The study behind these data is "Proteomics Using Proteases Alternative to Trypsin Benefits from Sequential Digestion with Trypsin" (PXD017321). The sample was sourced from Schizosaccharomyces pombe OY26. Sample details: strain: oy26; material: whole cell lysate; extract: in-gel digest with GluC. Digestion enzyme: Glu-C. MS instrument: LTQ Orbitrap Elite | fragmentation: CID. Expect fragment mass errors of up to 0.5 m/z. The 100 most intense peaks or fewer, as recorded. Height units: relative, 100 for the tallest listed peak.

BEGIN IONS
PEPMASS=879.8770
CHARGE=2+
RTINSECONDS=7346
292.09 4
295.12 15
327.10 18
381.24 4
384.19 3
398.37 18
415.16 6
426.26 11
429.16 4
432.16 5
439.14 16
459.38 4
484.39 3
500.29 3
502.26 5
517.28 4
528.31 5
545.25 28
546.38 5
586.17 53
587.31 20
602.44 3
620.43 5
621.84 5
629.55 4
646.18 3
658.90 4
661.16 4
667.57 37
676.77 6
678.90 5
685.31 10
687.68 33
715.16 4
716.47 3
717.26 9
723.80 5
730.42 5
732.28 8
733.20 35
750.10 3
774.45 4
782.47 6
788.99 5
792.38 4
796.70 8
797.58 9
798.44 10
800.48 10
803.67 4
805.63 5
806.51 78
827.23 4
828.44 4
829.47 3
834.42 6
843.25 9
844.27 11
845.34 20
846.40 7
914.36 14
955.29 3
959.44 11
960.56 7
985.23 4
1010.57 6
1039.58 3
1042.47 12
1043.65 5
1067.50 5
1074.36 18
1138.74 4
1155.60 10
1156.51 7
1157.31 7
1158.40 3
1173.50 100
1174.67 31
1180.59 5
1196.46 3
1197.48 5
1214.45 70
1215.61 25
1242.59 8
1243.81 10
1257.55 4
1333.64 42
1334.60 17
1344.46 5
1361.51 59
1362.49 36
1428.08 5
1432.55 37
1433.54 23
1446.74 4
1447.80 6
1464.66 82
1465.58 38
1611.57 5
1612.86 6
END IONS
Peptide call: NVLAFGDGANDVC(+57.02)MFE
ID confidence: very high
Also possible: none found
Elemental formula: C75H111N19O26S2 | Bond coverage: 13 of 15 | Order not shown by the fragments: N1-L3
What each peak is:
m/z 295.12: y2+
m/z 327.10: b3+
m/z 381.24: b4-NH3+
m/z 398.37: b4+
m/z 426.26: y3+
m/z 517.28: a5+
m/z 528.31: b5-NH3+
m/z 545.25: b5+
m/z 546.38: b5+ isotope
m/z 586.17: y4+
m/z 587.31: y4+ isotope
m/z 602.44: b6+
m/z 685.31: y5+
m/z 717.26: b7+
m/z 774.45: b8+
m/z 800.48: y6+
m/z 828.44: b9-NH3+
m/z 845.34: b9+
m/z 846.40: b9+ isotope
m/z 914.36: y7+
m/z 959.44: b10+
m/z 960.56: b10+ isotope
m/z 1042.47: y9+
m/z 1043.65: y9+ isotope
m/z 1074.36: b11+
m/z 1155.60: b12-H2O+
m/z 1173.50: b12+
m/z 1174.67: b12+ isotope
m/z 1196.46: y11-H2O+
m/z 1197.48: y11-NH3+
m/z 1214.45: y11+
m/z 1215.61: y11+ isotope
m/z 1333.64: b13+
m/z 1334.60: b13+ isotope
m/z 1344.46: y12-NH3+
m/z 1361.51: y12+
m/z 1362.49: y12+ isotope
m/z 1432.55: y13+
m/z 1433.54: y13+ isotope
m/z 1446.74: b14-H2O+
m/z 1464.66: b14+
m/z 1465.58: b14+ isotope
m/z 1611.57: b15+